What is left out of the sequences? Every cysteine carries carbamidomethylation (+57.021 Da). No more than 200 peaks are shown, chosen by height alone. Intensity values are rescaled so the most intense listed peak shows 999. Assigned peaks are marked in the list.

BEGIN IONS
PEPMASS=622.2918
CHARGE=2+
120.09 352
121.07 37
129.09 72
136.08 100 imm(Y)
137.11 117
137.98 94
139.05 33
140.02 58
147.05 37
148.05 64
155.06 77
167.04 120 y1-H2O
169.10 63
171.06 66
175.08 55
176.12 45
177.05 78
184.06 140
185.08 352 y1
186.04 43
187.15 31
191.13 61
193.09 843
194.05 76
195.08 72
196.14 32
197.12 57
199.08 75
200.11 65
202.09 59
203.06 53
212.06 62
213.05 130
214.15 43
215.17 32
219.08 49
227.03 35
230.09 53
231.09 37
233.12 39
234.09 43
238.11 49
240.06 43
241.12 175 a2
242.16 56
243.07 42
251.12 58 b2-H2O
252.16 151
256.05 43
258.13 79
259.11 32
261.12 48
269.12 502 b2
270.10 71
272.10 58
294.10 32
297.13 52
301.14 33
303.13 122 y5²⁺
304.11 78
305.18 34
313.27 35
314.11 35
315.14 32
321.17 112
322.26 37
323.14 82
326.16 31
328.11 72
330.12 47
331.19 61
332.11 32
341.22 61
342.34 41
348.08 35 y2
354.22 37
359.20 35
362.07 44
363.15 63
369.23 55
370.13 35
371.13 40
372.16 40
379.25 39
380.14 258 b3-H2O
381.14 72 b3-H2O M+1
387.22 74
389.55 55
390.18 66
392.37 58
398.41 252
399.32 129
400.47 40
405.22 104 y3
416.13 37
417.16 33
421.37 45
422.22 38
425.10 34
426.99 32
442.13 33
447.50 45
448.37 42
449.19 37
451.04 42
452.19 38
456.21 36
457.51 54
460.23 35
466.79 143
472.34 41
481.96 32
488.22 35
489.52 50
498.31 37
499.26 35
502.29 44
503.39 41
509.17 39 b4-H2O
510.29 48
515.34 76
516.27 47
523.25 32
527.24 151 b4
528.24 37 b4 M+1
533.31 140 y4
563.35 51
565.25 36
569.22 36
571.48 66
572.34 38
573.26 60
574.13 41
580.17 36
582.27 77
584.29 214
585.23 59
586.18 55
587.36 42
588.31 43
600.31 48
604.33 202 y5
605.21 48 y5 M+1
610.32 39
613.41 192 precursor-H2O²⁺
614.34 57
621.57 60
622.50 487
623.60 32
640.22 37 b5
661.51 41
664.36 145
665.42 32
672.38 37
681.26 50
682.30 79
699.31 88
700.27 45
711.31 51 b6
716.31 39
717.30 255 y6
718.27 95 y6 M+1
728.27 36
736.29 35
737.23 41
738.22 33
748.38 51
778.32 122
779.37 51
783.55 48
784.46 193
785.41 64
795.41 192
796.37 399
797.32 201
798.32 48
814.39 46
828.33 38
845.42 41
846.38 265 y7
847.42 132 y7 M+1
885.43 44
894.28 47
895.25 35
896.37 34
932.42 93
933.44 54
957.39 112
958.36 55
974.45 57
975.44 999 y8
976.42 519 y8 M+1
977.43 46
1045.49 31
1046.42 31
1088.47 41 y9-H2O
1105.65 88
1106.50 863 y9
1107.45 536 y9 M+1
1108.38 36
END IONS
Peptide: HMEELAQGYR(+10.01) 99%
Modified residues: a heavy SILAC label on R10
Chemical formula: C46[13C]6H80N12[15N]4O17S
Calculated mass: 1242.5691 Da
Precursor error: -0.0 ppm
Share of listed intensity explained: 36%

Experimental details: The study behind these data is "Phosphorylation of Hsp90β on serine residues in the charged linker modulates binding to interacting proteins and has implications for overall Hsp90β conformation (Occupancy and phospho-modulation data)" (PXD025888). The biological material was derived from Homo sapiens. MS used: Orbitrap Fusion. The fragment scans are low resolution (about ±0.5 m/z).